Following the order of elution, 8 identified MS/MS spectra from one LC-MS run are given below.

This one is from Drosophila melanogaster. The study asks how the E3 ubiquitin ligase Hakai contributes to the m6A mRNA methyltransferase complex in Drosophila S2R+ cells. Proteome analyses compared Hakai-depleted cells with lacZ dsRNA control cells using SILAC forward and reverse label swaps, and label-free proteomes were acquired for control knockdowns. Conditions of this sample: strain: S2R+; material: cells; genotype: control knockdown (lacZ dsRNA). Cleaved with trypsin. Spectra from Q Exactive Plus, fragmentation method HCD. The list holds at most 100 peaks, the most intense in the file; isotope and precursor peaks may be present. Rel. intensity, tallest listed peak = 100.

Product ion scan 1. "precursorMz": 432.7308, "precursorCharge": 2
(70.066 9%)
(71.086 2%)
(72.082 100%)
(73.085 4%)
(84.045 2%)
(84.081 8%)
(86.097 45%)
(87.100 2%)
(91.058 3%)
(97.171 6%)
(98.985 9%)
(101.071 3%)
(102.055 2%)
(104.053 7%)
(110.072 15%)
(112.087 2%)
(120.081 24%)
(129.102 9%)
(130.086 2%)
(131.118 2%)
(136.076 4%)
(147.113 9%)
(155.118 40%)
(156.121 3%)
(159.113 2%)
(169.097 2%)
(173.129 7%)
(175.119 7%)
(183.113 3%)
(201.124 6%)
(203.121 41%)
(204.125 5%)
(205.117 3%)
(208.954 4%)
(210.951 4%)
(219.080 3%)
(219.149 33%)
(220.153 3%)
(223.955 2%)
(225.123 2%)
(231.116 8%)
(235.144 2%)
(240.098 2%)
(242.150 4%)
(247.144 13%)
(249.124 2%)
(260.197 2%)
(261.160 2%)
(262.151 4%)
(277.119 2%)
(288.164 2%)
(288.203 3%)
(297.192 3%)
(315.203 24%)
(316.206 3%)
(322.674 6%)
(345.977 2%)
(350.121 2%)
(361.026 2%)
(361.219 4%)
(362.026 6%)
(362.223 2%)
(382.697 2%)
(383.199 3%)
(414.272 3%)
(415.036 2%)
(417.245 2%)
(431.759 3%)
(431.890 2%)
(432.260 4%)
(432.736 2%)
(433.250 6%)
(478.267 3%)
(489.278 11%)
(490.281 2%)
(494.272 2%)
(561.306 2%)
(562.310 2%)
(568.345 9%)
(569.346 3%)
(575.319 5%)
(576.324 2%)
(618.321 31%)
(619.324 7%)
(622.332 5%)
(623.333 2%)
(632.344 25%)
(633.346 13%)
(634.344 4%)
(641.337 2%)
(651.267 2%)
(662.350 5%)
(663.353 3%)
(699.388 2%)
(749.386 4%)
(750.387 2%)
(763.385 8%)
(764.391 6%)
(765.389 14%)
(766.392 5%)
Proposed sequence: VFEQVSR
ID confidence: 0.99
Ion assignments:
| m/z | ion |
|---|---|
| 175.119 | y1 |
| 262.151 | y2 |
| 361.219 | y3 |
| 489.278 | y4 |
| 618.321 | y5 |
| 765.389 | y6 |
| 383.199 | y6²⁺ |
| 247.144 | b2 |
| 219.149 | a2 |
| 432.736 | p²⁺ |
| 72.082 | immonium V |
| 84.045 | immonium E-H2O |
| 101.071 | immonium Q |
| 102.055 | immonium E |
| 112.087 | immonium R-NH3 |
| 120.081 | immonium F |
| 73.085 | immonium V+i |
| 220.153 | a2+i |
| 362.223 | y3+i |
| 490.281 | y4+i |
| 619.324 | y5+i |
| 766.392 | y6+i |

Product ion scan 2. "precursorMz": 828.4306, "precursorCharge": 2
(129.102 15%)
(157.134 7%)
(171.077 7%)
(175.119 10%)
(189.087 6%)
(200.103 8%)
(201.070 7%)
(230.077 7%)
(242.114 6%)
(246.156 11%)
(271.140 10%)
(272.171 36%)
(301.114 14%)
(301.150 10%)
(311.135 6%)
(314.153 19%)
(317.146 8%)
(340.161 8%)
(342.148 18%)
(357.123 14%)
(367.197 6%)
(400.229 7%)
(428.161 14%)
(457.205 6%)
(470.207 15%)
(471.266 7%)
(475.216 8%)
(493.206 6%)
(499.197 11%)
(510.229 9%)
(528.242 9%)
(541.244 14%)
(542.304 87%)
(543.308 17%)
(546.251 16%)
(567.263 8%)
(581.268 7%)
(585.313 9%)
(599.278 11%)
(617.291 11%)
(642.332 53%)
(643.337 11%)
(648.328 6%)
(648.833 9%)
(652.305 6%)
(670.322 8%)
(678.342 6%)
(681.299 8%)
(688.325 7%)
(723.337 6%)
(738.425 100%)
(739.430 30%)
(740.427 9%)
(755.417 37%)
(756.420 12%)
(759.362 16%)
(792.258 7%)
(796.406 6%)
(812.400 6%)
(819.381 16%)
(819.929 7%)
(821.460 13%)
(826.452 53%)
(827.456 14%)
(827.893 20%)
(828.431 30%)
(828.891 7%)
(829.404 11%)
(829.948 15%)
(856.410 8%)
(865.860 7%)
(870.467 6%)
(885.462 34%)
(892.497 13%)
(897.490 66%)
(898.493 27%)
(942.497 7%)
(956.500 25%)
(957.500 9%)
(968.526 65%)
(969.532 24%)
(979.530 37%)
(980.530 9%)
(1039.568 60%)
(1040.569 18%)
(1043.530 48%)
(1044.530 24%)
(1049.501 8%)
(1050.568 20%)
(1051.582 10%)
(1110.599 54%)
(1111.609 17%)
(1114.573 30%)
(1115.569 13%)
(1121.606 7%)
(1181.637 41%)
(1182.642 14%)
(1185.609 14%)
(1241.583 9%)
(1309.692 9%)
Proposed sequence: ASTSQAAAAAALGNAQPR
ID confidence: 0.99
Ion assignments:
| m/z | ion |
|---|---|
| 175.119 | y1 |
| 272.171 | y2 |
| 400.229 | y3 |
| 471.266 | y4 |
| 585.313 | y5 |
| 642.332 | y6 |
| 755.417 | y7 |
| 826.452 | y8 |
| 897.490 | y9 |
| 968.526 | y10 |
| 1039.568 | y11 |
| 1110.599 | y12 |
| 1181.637 | y13 |
| 1309.692 | y14 |
| 475.216 | b5 |
| 546.251 | b6 |
| 617.291 | b7 |
| 688.325 | b8 |
| 759.362 | b9 |
| 242.114 | b3-H2O |
| 457.205 | b5-H2O |
| 528.242 | b6-H2O |
| 599.278 | b7-H2O |
| 828.431 | p²⁺ |
| 171.077 | int. ST-H2O |
| 189.087 | int. ST |
| 200.103 | int. QA |
| 271.140 | int. QAA |
| 317.146 | int. TSQ |
| 643.337 | y6+i |
| 756.420 | y7+i |
| 827.456 | y8+i |
| 898.493 | y9+i |
| 969.532 | y10+i |
| 1040.569 | y11+i |
| 1111.609 | y12+i |
| 1182.642 | y13+i |

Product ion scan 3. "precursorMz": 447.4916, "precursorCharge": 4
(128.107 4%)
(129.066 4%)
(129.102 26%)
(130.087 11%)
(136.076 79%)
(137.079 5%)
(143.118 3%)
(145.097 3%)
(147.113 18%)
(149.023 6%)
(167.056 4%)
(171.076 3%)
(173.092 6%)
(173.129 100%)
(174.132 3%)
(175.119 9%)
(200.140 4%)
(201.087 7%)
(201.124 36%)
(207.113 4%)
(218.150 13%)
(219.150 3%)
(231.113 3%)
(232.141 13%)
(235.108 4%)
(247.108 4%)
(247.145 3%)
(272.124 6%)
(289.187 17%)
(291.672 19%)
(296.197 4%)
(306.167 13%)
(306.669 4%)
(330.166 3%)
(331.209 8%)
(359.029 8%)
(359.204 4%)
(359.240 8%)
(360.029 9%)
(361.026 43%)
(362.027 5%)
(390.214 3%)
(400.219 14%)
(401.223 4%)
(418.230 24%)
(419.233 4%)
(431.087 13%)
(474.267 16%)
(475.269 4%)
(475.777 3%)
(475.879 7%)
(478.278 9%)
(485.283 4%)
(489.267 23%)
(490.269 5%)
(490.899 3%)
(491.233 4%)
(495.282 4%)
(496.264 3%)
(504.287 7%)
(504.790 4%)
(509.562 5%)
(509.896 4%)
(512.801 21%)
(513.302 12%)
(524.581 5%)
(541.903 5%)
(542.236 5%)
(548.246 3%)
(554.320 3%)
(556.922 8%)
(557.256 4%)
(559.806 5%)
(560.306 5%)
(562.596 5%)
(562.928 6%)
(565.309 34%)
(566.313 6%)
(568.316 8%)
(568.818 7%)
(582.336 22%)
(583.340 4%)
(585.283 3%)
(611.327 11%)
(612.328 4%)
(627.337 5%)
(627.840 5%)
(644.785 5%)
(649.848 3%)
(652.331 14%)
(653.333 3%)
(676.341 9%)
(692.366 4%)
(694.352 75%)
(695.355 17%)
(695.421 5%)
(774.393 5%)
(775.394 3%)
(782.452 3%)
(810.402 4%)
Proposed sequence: KFNKLFTAGQYAEAAK
ID confidence: 0.99
Ion assignments:
| m/z | ion |
|---|---|
| 147.113 | y1 |
| 218.150 | y2 |
| 289.187 | y3 |
| 145.097 | y3²⁺ |
| 418.230 | y4 |
| 489.267 | y5 |
| 652.331 | y6 |
| 390.214 | b3 |
| 475.777 | b8²⁺ |
| 504.287 | b9²⁺ |
| 568.316 | b10²⁺ |
| 649.848 | b11²⁺ |
| 129.102 | y1-H2O |
| 130.087 | y1-NH3 |
| 200.140 | y2-H2O |
| 201.124 | y2-NH3 |
| 400.219 | y4-H2O |
| 495.282 | b9-H2O²⁺ |
| 559.806 | b10-NH3²⁺ |
| 272.124 | int. AEA |
| 136.076 | immonium Y |
| 137.079 | immonium Y+i |
| 401.223 | y4-H2O+i |
| 419.233 | y4+i |
| 490.269 | y5+i |
| 504.790 | b9²⁺+i |
| 560.306 | b10-NH3²⁺+i |
| 568.818 | b10²⁺+i |
| 653.333 | y6+i |
Apparently also in the isolation window: LSLPPNVR (2+, m/z 448.27): y1 175.119, y4 485.283, y5 582.336, y6 695.421, y7 782.452

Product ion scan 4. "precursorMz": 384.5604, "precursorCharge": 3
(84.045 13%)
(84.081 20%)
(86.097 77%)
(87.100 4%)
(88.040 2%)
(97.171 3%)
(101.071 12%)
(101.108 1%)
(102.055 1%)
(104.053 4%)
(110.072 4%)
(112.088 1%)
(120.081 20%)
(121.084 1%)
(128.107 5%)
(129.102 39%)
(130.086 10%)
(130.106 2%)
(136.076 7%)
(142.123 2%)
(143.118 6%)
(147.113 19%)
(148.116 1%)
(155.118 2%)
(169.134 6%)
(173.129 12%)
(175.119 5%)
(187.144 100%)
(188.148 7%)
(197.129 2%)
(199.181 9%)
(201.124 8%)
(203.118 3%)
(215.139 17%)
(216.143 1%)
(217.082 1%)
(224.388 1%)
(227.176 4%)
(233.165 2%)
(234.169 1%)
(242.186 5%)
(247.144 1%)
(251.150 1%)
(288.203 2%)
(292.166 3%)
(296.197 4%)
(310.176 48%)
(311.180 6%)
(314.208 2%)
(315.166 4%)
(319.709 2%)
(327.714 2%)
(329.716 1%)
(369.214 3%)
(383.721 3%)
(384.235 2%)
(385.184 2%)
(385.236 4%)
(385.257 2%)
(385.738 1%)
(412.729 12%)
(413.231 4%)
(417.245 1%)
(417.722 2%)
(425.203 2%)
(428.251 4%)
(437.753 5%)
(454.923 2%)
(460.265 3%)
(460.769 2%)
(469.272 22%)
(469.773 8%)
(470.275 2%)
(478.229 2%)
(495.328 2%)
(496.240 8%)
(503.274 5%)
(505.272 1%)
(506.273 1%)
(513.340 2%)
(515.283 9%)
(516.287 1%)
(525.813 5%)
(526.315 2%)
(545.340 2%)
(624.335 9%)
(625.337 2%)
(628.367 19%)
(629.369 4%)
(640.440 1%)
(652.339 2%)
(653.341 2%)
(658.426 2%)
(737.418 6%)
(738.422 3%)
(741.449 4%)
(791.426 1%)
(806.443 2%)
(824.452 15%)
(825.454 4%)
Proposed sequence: TLLSLKADYK
ID confidence: 0.99
Ion assignments:
| m/z | ion |
|---|---|
| 147.113 | y1 |
| 310.176 | y2 |
| 425.203 | y3 |
| 496.240 | y4 |
| 624.335 | y5 |
| 737.418 | y6 |
| 369.214 | y6²⁺ |
| 824.452 | y7 |
| 412.729 | y7²⁺ |
| 469.272 | y8²⁺ |
| 525.813 | y9²⁺ |
| 215.139 | b2 |
| 129.102 | y1-H2O |
| 130.086 | y1-NH3 |
| 292.166 | y2-H2O |
| 478.229 | y4-H2O |
| 806.443 | y7-H2O |
| 460.265 | y8-H2O²⁺ |
| 197.129 | b2-H2O |
| 187.144 | a2 |
| 173.129 | int. LS-CO |
| 199.181 | int. LL-CO |
| 201.124 | int. LS |
| 227.176 | int. LL |
| 242.186 | int. LK |
| 296.197 | int. LLS-H2O |
| 314.208 | int. LLS |
| 315.166 | int. KAD |
| 428.251 | int. LKAD |
| 84.081 | immonium K-NH3 |
| 86.097 | immonium L/I |
| 88.040 | immonium D |
| 101.108 | immonium K |
| 136.076 | immonium Y |
| 87.100 | immonium L/I+i |
| 130.106 | y1-H2O+i |
| 148.116 | y1+i |
| 188.148 | a2+i |
| 216.143 | b2+i |
| 311.180 | y2+i |
| 413.231 | y7²⁺+i |
| 460.769 | y8-H2O²⁺+i |
| 469.773 | y8²⁺+i |
| 470.275 | y8²⁺+2i |
| 526.315 | y9²⁺+i |
| 625.337 | y5+i |
| 738.422 | y6+i |
| 825.454 | y7+i |

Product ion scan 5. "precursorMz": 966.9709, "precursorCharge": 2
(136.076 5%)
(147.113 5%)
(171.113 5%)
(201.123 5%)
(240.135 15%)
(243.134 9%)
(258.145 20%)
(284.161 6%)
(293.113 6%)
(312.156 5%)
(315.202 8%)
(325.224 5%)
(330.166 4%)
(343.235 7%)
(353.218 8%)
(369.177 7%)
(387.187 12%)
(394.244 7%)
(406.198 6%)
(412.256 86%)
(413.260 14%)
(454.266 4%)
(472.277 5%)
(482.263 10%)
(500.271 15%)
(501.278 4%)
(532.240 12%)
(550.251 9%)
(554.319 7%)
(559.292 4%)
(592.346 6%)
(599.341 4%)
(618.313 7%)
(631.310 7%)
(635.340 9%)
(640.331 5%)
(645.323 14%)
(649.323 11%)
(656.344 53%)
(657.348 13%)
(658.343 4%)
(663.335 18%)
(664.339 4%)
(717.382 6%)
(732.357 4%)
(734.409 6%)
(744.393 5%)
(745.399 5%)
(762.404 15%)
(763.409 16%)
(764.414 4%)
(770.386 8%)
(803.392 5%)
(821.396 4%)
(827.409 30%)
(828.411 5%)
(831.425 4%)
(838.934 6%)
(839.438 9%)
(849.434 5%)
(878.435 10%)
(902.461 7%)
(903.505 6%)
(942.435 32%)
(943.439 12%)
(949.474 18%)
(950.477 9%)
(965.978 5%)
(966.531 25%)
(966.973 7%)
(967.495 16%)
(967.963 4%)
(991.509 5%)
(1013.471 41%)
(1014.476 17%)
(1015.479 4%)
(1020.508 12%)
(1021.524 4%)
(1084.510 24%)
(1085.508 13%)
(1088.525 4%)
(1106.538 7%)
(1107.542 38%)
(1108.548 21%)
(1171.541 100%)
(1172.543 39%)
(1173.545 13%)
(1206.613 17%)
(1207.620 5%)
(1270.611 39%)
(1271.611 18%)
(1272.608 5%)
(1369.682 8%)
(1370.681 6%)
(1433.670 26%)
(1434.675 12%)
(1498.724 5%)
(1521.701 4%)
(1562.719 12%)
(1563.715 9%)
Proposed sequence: LGSLEYVSAADGNPM[Oxidation]PPAK
ID confidence: 0.99
Ion assignments:
| m/z | ion |
|---|---|
| 147.113 | y1 |
| 315.202 | y3 |
| 412.256 | y4 |
| 559.292 | y5 |
| 656.344 | y6 |
| 770.386 | y7 |
| 827.409 | y8 |
| 942.435 | y9 |
| 1013.471 | y10 |
| 1084.510 | y11 |
| 1171.541 | y12 |
| 1270.611 | y13 |
| 1433.670 | y14 |
| 1562.719 | y15 |
| 171.113 | b2 |
| 258.145 | b3 |
| 500.271 | b5 |
| 663.335 | b6 |
| 762.404 | b7 |
| 849.434 | b8 |
| 991.509 | b10 |
| 1106.538 | b11 |
| 1521.701 | b15 |
| 201.123 | y2-NH3 |
| 394.244 | y4-H2O |
| 592.346 | y6-CH4SO |
| 763.409 | y8-CH4SO |
| 878.435 | y9-CH4SO |
| 949.474 | y10-CH4SO |
| 1020.508 | y11-CH4SO |
| 1107.542 | y12-CH4SO |
| 1206.613 | y13-CH4SO |
| 1369.682 | y14-CH4SO |
| 1498.724 | y15-CH4SO |
| 240.135 | b3-H2O |
| 353.218 | b4-H2O |
| 482.263 | b5-H2O |
| 645.323 | b6-H2O |
| 744.393 | b7-H2O |
| 831.425 | b8-H2O |
| 902.461 | b9-H2O |
| 1088.525 | b11-H2O |
| 472.277 | a5 |
| 635.340 | a6 |
| 734.409 | a7 |
| 966.973 | p²⁺ |
| 243.134 | int. LE |
| 293.113 | int. EY |
| 312.156 | int. SLE-H2O |
| 330.166 | int. SLE |
| 387.187 | int. GSLE |
| 406.198 | int. LEY |
| 136.076 | immonium Y |
| 413.260 | y4+i |
| 501.278 | b5+i |
| 657.348 | y6+i |
| 664.339 | b6+i |
| 764.414 | y8-CH4SO+i |
| 828.411 | y8+i |
| 943.439 | y9+i |
| 950.477 | y10-CH4SO+i |
| 1014.476 | y10+i |
| 1015.479 | y10+2i |
| 1085.508 | y11+i |
| 1108.548 | y12-CH4SO+i |
| 1172.543 | y12+i |
| 1173.545 | y12+2i |
| 1207.620 | y13-CH4SO+i |
| 1271.611 | y13+i |
| 1272.608 | y13+2i |
| 1370.681 | y14-CH4SO+i |
| 1434.675 | y14+i |
| 1563.715 | y15+i |

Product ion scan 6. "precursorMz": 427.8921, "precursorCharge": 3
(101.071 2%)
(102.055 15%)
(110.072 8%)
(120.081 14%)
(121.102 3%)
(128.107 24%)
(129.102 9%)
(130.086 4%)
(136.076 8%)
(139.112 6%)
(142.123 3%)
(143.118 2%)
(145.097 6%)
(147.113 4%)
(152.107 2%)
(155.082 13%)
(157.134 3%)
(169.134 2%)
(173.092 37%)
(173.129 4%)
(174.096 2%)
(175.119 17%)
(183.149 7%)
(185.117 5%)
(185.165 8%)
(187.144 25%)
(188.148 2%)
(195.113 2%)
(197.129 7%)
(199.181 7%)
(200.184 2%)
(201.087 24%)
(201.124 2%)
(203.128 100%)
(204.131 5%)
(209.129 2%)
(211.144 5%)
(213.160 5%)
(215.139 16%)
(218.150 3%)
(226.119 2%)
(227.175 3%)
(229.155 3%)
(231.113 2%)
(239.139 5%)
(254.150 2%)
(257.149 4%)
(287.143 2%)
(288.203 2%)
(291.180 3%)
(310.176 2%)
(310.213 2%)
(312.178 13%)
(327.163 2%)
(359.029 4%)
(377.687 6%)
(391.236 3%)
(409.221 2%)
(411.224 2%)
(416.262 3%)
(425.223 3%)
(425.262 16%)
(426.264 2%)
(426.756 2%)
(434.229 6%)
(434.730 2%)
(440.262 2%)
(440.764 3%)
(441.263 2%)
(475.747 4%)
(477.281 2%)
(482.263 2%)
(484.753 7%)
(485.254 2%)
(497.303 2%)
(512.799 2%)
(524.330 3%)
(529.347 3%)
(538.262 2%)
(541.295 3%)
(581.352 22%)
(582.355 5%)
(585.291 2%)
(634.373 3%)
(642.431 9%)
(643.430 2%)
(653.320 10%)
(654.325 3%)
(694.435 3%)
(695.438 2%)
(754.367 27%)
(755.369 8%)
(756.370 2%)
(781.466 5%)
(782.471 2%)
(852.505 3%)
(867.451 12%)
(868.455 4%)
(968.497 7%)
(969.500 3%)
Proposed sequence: AELTLTC[Nethylmaleimide]LHR
ID confidence: 0.99
Ion assignments:
| m/z | ion |
|---|---|
| 175.119 | y1 |
| 312.178 | y2 |
| 425.262 | y3 |
| 653.320 | y4 |
| 327.163 | y4²⁺ |
| 754.367 | y5 |
| 377.687 | y5²⁺ |
| 867.451 | y6 |
| 434.229 | y6²⁺ |
| 968.497 | y7 |
| 484.753 | y7²⁺ |
| 541.295 | y8²⁺ |
| 201.087 | b2 |
| 425.223 | y6-H2O²⁺ |
| 475.747 | y7-H2O²⁺ |
| 173.092 | a2 |
| 102.055 | immonium E |
| 110.072 | immonium H |
| 174.096 | a2+i |
| 426.264 | y3+i |
| 434.730 | y6²⁺+i |
| 485.254 | y7²⁺+i |
| 654.325 | y4+i |
| 755.369 | y5+i |
| 756.370 | y5+2i |
| 868.455 | y6+i |
| 969.500 | y7+i |

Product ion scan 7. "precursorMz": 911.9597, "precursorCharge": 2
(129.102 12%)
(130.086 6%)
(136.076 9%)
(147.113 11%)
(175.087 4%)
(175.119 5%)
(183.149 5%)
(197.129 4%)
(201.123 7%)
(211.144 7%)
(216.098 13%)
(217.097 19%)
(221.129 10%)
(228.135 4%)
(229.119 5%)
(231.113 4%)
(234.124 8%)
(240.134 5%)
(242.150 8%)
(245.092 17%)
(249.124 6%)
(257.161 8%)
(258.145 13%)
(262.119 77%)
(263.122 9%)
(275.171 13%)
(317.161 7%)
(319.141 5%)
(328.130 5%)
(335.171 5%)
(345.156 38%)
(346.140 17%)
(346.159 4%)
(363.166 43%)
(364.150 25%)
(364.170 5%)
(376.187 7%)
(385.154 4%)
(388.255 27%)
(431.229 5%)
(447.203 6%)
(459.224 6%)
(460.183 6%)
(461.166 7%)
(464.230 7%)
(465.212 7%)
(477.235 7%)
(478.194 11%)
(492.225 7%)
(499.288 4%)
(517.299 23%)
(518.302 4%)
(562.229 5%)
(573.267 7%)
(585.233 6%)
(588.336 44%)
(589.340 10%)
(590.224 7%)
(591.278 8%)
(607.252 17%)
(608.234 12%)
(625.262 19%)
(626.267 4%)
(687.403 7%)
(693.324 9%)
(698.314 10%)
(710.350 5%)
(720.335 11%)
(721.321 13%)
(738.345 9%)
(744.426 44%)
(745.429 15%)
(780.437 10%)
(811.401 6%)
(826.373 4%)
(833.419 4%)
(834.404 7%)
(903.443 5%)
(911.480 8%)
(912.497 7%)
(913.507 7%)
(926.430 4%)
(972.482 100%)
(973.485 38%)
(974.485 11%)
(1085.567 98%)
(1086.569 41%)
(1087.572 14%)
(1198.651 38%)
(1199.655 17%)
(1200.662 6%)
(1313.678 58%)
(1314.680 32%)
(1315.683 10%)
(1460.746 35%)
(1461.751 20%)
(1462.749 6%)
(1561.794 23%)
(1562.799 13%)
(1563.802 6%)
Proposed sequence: FNTFDIIC[Nethylmaleimide]GVAELQK
ID confidence: 0.99
Ion assignments:
| m/z | ion |
|---|---|
| 147.113 | y1 |
| 275.171 | y2 |
| 388.255 | y3 |
| 517.299 | y4 |
| 588.336 | y5 |
| 687.403 | y6 |
| 744.426 | y7 |
| 972.482 | y8 |
| 1085.567 | y9 |
| 1198.651 | y10 |
| 1313.678 | y11 |
| 1460.746 | y12 |
| 1561.794 | y13 |
| 262.119 | b2 |
| 363.166 | b3 |
| 625.262 | b5 |
| 738.345 | b6 |
| 129.102 | y1-H2O |
| 130.086 | y1-NH3 |
| 257.161 | y2-H2O |
| 258.145 | y2-NH3 |
| 499.288 | y4-H2O |
| 245.092 | b2-NH3 |
| 345.156 | b3-H2O |
| 346.140 | b3-NH3 |
| 492.225 | b4-H2O |
| 607.252 | b5-H2O |
| 608.234 | b5-NH3 |
| 720.335 | b6-H2O |
| 721.321 | b6-NH3 |
| 833.419 | b7-H2O |
| 834.404 | b7-NH3 |
| 234.124 | a2 |
| 335.171 | a3 |
| 710.350 | a6 |
| 903.443 | p-NH3²⁺ |
| 201.123 | int. DI-CO |
| 216.098 | int. NT |
| 221.129 | int. TF-CO |
| 228.135 | int. GVA |
| 229.119 | int. DI |
| 231.113 | int. TF-H2O |
| 242.150 | int. LQ |
| 249.124 | int. TF |
| 364.150 | int. TFD |
| 376.187 | int. FDI |
| 385.154 | int. C[Nethylmaleimide]GV |
| 477.235 | int. TFDI |
| 478.194 | int. NTFD |
| 263.122 | b2+i |
| 346.159 | b3-H2O+i |
| 364.170 | b3+i |
| 518.302 | y4+i |
| 589.340 | y5+i |
| 626.267 | b5+i |
| 745.429 | y7+i |
| 973.485 | y8+i |
| 974.485 | y8+2i |
| 1086.569 | y9+i |
| 1087.572 | y9+2i |
| 1199.655 | y10+i |
| 1200.662 | y10+2i |
| 1314.680 | y11+i |
| 1315.683 | y11+2i |
| 1461.751 | y12+i |
| 1462.749 | y12+2i |
| 1562.799 | y13+i |
| 1563.802 | y13+2i |

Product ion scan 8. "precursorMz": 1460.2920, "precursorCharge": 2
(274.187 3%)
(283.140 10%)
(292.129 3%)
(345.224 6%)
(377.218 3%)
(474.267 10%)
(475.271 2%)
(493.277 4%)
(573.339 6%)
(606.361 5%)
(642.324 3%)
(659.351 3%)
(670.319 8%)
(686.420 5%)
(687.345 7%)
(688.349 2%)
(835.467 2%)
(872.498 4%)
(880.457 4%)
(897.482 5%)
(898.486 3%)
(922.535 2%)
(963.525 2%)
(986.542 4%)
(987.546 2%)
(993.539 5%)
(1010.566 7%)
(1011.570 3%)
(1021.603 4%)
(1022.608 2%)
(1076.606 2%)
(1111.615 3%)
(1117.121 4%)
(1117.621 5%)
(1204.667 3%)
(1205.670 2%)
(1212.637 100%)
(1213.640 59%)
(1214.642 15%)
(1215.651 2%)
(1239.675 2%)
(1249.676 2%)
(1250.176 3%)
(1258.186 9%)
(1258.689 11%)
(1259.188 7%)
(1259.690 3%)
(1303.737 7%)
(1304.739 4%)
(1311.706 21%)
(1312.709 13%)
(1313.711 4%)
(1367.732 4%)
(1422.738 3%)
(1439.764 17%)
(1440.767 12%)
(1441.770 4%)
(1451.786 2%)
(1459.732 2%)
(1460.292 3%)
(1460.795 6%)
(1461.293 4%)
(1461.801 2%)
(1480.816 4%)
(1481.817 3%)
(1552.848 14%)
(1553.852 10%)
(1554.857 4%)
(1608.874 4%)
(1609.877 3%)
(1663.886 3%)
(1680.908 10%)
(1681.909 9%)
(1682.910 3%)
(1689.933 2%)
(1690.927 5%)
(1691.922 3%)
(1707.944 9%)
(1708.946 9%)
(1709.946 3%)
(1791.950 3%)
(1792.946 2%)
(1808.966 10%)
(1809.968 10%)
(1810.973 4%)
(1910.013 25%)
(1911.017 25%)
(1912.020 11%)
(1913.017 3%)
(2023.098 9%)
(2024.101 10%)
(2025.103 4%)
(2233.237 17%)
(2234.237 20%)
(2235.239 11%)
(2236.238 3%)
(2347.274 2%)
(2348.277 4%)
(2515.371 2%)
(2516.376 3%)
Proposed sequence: FSGLPANPLLTQQLQVPENWLVEAVR
ID confidence: 0.99
Ion assignments:
| m/z | ion |
|---|---|
| 274.187 | y2 |
| 345.224 | y3 |
| 474.267 | y4 |
| 573.339 | y5 |
| 686.420 | y6 |
| 872.498 | y7 |
| 986.542 | y8 |
| 1212.637 | y10 |
| 1311.706 | y11 |
| 1439.764 | y12 |
| 1552.848 | y13 |
| 1680.908 | y14 |
| 1808.966 | y15 |
| 1910.013 | y16 |
| 2023.098 | y17 |
| 2233.237 | y19 |
| 1117.121 | y19²⁺ |
| 2515.371 | y22 |
| 1258.186 | y22²⁺ |
| 292.129 | b3 |
| 687.345 | b7 |
| 897.482 | b9 |
| 1010.566 | b10 |
| 1111.615 | b11 |
| 1239.675 | b12 |
| 1367.732 | b13 |
| 1480.816 | b14 |
| 1608.874 | b15 |
| 1707.944 | b16 |
| 1422.738 | y12-NH3 |
| 1663.886 | y14-NH3 |
| 1791.950 | y15-NH3 |
| 1249.676 | y22-NH3²⁺ |
| 670.319 | b7-NH3 |
| 880.457 | b9-NH3 |
| 993.539 | b10-NH3 |
| 1689.933 | b16-H2O |
| 1690.927 | b16-NH3 |
| 659.351 | a7 |
| 1451.786 | p-NH3²⁺ |
| 1460.292 | p²⁺ |
| 283.140 | int. PAN |
| 493.277 | int. PANPL |
| 606.361 | int. PANPLL |
| 475.271 | y4+i |
| 688.349 | b7+i |
| 898.486 | b9+i |
| 987.546 | y8+i |
| 1011.570 | b10+i |
| 1117.621 | y19²⁺+i |
| 1213.640 | y10+i |
| 1214.642 | y10+2i |
| 1215.651 | y10+3i |
| 1250.176 | y22-NH3²⁺+i |
| 1258.689 | y22²⁺+i |
| 1259.188 | y22²⁺+2i |
| 1259.690 | y22²⁺+3i |
| 1312.709 | y11+i |
| 1313.711 | y11+2i |
| 1440.767 | y12+i |
| 1441.770 | y12+2i |
| 1460.795 | p²⁺+i |
| 1461.293 | p²⁺+2i |
| 1461.801 | p²⁺+3i |
| 1481.817 | b14+i |
| 1553.852 | y13+i |
| 1554.857 | y13+2i |
| 1609.877 | b15+i |
| 1681.909 | y14+i |
| 1682.910 | y14+2i |
| 1691.922 | b16-NH3+i |
| 1708.946 | b16+i |
| 1709.946 | b16+2i |
| 1792.946 | y15-NH3+i |
| 1809.968 | y15+i |
| 1810.973 | y15+2i |
| 1911.017 | y16+i |
| 1912.020 | y16+2i |
| 1913.017 | y16+3i |
| 2024.101 | y17+i |
| 2025.103 | y17+2i |
| 2234.237 | y19+i |
| 2235.239 | y19+2i |
| 2236.238 | y19+3i |
| 2516.376 | y22+i |